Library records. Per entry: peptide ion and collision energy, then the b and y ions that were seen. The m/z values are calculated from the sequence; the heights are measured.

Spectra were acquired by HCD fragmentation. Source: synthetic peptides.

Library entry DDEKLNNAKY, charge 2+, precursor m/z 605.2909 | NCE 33
```text
182.081   0.780 y1
231.061   0.700 b2
310.176   1.000 y2
360.104   0.260 b3
381.213   0.170 y3
415.188   0.140 b7++
425.743   0.210 y7++
488.199   0.230 b4
490.264   0.500 y8++
495.256   0.200 y4
514.754   0.080 b9++
547.777   0.260 y9++
601.283   0.550 b5
609.299   0.470 y5
715.326   0.440 b6
722.383   0.860 y6
829.369   0.430 b7
850.478   0.420 y7
900.406   0.600 b8
979.521   0.150 y8
```

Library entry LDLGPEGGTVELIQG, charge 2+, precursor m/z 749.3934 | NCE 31
```text
204.098   1.000 y2
229.118   0.130 b2
317.182   0.170 y3
342.202   0.110 b3
399.224   0.030 b4
625.319   0.120 b6
682.341   0.040 b7
840.410   0.260 b9
939.478   0.130 b10
1068.521   0.590 b11
1181.605   0.420 b12
1294.689   0.050 b13
```

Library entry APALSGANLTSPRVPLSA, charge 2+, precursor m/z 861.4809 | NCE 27
```text
169.097   0.390 b2
240.134   0.710 b3
353.218   0.430 b4
387.224   0.320 y4
440.250   0.270 b5
497.272   0.120 b6
568.309   0.260 b7
668.373   0.110 b14++
682.352   0.180 b8
739.446   0.700 y7
773.441   0.210 b16++
795.436   0.310 b9
816.957   0.270 b17++
825.962   0.640 y17++
826.478   0.890 y8
896.484   0.130 b10
927.526   1.000 y9
983.516   0.190 b11
1040.610   0.380 y10
1154.653   0.670 y11
1225.690   0.290 y12
1282.711   0.830 y13
1335.738   0.220 b14
1369.743   0.940 y14
```

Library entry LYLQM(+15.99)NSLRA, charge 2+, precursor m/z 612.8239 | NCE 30
```text
246.156   0.140 y2
277.155   1.000 b2
354.179   0.030 y6++
359.240   0.070 y3
390.239   0.120 b3
418.208   0.200 y7++
446.272   0.130 y4
474.750   0.390 y8++
518.297   0.040 b4
556.282   0.150 y9++
560.315   0.280 y5
568.300   0.030 b9++
707.350   0.530 y6
835.409   0.660 y7
948.493   0.750 y8
1111.556   0.120 y9
```

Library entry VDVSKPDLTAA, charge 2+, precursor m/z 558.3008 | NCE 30
```text
161.092   0.730 y2
215.103   1.000 b2
262.140   0.110 y3
314.171   0.210 b3
358.203   0.090 y7++
401.203   0.170 b4
529.298   0.100 b5
587.304   0.270 y6
715.398   0.420 y7
802.430   0.800 y8
854.462   0.260 b8
901.499   0.620 y9
955.509   0.420 b9
1016.526   0.420 y10
```

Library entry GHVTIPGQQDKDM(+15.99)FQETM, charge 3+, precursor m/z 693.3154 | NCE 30
```text
150.058   0.984 y1
195.088   0.952 b2
251.106   1.000 y2
294.156   0.774 b3
303.174   0.065 b6++
380.149   0.065 y3
395.204   0.629 b4
395.714   0.081 b8++
508.207   0.048 y4
508.288   1.000 b5
638.818   0.113 b12++
662.362   0.129 b7
712.335   0.387 b13++
785.870   0.242 b14++
790.421   0.129 b8
849.899   0.210 b15++
914.420   0.129 b16++
1033.506   0.048 b10
```

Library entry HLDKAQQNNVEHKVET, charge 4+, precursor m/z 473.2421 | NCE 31
```text
120.066   1.000 y1
251.150   0.268 b2
307.169   0.195 y5++
350.509   0.098 b9+++
366.177   0.098 b3
371.690   0.073 y6++
411.217   0.073 b7++
421.224   0.073 y7++
468.238   0.415 b8++
472.232   0.122 b12+++
476.271   0.293 y4
494.272   0.317 b4
508.930   0.073 y13+++
514.931   0.561 b13+++
525.260   1.000 b9++
547.953   0.366 b14+++
574.794   0.219 b10++
584.967   0.098 y15+++
590.968   0.390 b15+++
613.330   0.561 y5
639.315   0.098 b11++
707.845   0.122 b12++
742.373   0.366 y6
```

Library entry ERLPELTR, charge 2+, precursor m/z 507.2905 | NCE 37
```text
175.119   0.550 y1
276.167   0.070 y2
286.151   0.310 b2
308.177   0.210 y5++
364.719   0.020 y6++
389.251   0.320 y3
399.235   0.130 b3
442.769   0.560 y7++
496.288   0.060 b4
518.293   0.120 y4
615.346   1.000 y5
625.330   0.530 b5
728.430   0.470 y6
738.414   0.220 b6
839.462   0.080 b7
```